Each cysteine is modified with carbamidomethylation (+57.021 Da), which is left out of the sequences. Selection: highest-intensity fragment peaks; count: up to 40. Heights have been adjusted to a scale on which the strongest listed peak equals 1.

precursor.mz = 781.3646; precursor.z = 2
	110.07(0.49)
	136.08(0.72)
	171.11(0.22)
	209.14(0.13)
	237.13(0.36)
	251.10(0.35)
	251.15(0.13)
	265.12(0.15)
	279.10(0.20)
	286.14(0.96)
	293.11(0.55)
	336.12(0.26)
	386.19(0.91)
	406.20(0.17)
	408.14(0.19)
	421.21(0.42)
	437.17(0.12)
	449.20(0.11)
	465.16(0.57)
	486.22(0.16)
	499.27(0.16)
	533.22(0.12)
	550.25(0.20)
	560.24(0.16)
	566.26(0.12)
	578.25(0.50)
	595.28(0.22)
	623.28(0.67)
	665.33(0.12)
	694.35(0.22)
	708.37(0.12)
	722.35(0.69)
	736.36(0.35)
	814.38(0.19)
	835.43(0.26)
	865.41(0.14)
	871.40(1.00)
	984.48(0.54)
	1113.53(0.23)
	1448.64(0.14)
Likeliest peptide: IGDYEIGGEEIHVM
P(correct): 99%
Mods: none
Monoisotopic mass: 1560.7130 Da
Share of listed intensity explained: 75%
Bonds covered: 9 of 13
Precursor neutral mass: 1560.715 Da
Residues the ladder does not order: G8-E10, H12-M14
Peak assignments:
	110.07(0.49) Imm-H
	136.08(0.72) Imm-Y
	171.11(0.22) b2
	209.14(0.13) internal HV-CO
	237.13(0.36) internal HV
	251.10(0.35) internal DY-CO
	251.15(0.13) internal IH
	265.12(0.15) internal YE-CO
	279.10(0.20) internal DY
	286.14(0.96) b3
	293.11(0.55) internal YE
	336.12(0.26) internal GDY
	386.19(0.91) y3
	406.20(0.17) internal YEI
	408.14(0.19) internal DYE
	421.21(0.42) a4
	437.17(0.12) ?
	449.20(0.11) b4
	465.16(0.57) internal GDYE
	486.22(0.16) ?
	499.27(0.16) y4
	533.22(0.12) ?
	550.25(0.20) a5
	560.24(0.16) b5-H2O
	566.26(0.12) ?
	578.25(0.50) b5
	595.28(0.22) ?
	623.28(0.67) ?
	665.33(0.12) ?
	694.35(0.22) ?
	708.37(0.12) ?
	722.35(0.69) ?
	736.36(0.35) ?
	814.38(0.19) y7
	835.43(0.26) ?
	865.41(0.14) ?
	871.40(1.00) y8
	984.48(0.54) y9
	1113.53(0.23) y10
	1448.64(0.14) y13

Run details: Digest: trypsin. Instrument: Orbitrap Exploris 480 (fragmentation by HCD).